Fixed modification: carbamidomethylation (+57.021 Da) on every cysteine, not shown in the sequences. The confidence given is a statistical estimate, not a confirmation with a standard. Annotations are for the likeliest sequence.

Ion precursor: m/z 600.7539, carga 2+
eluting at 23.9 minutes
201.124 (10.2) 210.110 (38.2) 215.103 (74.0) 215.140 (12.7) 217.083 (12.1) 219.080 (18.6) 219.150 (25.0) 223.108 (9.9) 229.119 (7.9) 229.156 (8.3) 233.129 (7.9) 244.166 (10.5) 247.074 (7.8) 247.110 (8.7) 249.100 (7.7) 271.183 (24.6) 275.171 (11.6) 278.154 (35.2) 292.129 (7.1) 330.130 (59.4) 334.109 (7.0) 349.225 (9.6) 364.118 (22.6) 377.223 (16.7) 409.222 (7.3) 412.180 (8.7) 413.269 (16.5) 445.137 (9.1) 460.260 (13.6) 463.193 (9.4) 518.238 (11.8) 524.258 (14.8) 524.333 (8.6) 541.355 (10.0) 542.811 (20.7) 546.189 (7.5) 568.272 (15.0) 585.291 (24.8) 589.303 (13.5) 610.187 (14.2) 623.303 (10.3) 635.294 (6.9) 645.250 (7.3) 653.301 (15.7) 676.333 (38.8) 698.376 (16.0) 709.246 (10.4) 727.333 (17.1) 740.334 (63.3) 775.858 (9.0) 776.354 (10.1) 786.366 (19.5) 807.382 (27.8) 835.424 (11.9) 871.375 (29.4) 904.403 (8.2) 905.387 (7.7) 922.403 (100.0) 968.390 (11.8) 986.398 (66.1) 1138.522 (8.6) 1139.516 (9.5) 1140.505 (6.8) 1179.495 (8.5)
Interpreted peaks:
  278.15 y2
  377.22 y3
  524.26 y4
  653.30 y5
  740.33 y6
  871.38 y7
  986.40 y8
  215.10 b2
  330.13 b3
  460.26 y4-CH4SO
  589.30 y5-CH4SO
  635.29 y5-H2O
  676.33 y6-CH4SO
  922.40 y8-CH4SO
  968.39 y8-H2O
  334.11 int DMS
  364.12 int SEM(+15.99)
Sequence: DVDMSEM(+15.99)VMK
Probability: 0.99
Elemental formula: C47H81N11O19S3 | Monoisotopic mass: 1199.4872 Da | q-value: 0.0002 | Observed mass: 1199.493 Da | Order not shown by the fragments: D1-V2, M9-K10

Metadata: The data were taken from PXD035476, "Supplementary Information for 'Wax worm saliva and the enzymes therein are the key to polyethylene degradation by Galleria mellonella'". Sampled organism(s): Galleria mellonella. Experimental condition: material: saliva; time: larva; medium: beeswax. For digestion, trypsin was used. Acquisition instrument: Q Exactive HF.